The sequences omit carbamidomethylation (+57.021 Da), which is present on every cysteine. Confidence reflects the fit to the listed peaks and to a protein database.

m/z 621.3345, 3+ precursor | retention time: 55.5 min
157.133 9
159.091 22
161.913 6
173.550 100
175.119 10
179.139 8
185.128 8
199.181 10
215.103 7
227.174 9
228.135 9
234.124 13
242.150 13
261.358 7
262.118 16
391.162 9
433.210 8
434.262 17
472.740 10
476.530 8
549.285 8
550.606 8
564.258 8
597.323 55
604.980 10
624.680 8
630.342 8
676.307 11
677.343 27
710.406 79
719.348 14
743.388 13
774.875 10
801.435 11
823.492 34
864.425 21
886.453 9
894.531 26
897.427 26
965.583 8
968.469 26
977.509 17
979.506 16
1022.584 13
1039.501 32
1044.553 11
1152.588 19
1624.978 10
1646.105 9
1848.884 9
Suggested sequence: KFCLQYGAALIYTSVK
Posterior probability: 0.99
Alternatives: none found
Modified residues: only the fixed ones
Monoisotopic mass: 1860.9808 Da
Error: +0.5 ppm
Share of listed intensity explained: 48%
Cleavages seen: 9 of 15
Precursor neutral mass: 1860.982 Da
Fragment ions:
internal AL-CO: 157.133
internal AL: 185.128
internal LI-CO: 199.181
internal LI: 227.174
internal LQ: 242.150
y4: 434.262
b4: 549.285
y5: 597.323
b5: 677.343
y6: 710.406
y7: 823.492
y8: 894.531
b7: 897.427
b8: 968.469
y10: 1022.584
b9: 1039.501
b10: 1152.588

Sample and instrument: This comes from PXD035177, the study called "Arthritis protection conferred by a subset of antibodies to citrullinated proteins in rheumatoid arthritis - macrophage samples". The sample is from Mus musculus. LPS-stimulated macrophage membrane/cytosolic protein extract immunoprecipitated with biotinylated antibodies on streptavidin beads; DTT/iodoacetamide, trypsin digestion, C18 desalting; nanoLC C18 50 cm, 80 min gradient, Orbitrap Fusion Lumos. Experimental condition: material: macrophage protein extract; treatment: LPS stimulation overnight; dose: 500 ng/ml LPS; extract: immunoprecipitation with biotinylated monoclonal antibody. Proteins were cut into peptides with trypsin. Which instrument and fragmentation? Orbitrap Fusion Lumos and HCD.